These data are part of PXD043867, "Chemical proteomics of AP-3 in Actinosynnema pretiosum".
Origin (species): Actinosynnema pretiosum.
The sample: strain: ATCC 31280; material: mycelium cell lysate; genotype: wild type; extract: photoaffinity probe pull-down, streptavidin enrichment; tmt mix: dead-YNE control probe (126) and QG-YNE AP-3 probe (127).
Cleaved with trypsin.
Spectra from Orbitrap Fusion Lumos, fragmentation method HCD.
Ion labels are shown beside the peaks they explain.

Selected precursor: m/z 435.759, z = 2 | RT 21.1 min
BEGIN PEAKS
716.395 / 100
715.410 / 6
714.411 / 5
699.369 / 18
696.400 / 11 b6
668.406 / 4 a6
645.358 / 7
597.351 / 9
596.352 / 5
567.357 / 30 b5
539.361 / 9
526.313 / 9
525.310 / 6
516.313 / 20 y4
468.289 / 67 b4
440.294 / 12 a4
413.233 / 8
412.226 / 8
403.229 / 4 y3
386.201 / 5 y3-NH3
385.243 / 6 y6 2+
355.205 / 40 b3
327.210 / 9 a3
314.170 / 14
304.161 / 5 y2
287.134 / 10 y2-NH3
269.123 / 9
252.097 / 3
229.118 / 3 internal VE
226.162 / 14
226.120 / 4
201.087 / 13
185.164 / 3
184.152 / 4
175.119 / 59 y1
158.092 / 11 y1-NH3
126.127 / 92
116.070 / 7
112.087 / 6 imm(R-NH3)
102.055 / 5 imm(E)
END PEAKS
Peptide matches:
  TRPIVER: strong
Formula: C37H67N13O11 | Calculated monoisotopic mass: 869.5083 Da | Cleavages seen: 5 of 6 | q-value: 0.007 | Protein match: Uncharacterized protein (KCV87_32285, A0AA45L620) | Taxon: Actinosynnema pretiosum | Neutral mass: 869.503 Da | Residues the ladder does not order: R2-P3